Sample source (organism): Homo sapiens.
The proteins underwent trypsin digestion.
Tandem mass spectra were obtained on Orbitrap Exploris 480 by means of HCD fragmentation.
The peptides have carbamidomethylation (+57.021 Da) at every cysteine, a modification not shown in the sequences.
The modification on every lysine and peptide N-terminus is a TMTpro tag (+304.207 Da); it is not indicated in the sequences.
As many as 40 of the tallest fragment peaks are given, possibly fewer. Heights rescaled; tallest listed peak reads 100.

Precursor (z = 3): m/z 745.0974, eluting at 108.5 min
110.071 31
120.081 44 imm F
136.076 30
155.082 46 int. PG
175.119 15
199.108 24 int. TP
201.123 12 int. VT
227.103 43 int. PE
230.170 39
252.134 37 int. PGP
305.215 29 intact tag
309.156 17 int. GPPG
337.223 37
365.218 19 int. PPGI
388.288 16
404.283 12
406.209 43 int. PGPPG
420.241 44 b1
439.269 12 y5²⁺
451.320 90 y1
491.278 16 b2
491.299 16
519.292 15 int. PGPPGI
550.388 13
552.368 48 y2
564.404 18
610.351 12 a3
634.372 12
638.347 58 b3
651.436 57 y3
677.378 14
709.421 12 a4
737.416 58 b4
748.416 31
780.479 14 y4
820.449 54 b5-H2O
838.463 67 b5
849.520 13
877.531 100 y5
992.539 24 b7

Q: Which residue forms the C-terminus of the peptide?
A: Lysine, i.e. K.

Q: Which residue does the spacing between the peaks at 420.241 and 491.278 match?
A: The gap amounts to 71.037; the matching residue is alanine (A) at residue mass 71.037.

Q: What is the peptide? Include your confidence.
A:
#1 N(deam)AFVTPGPPGIPEVTK	99%

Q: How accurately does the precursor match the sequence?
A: Using the theoretical m/z of 745.0956, one obtains an error of +2.4 ppm.

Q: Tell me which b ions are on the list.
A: b1, b2, b3, b4, b5 and b7.

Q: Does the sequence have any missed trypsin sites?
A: No.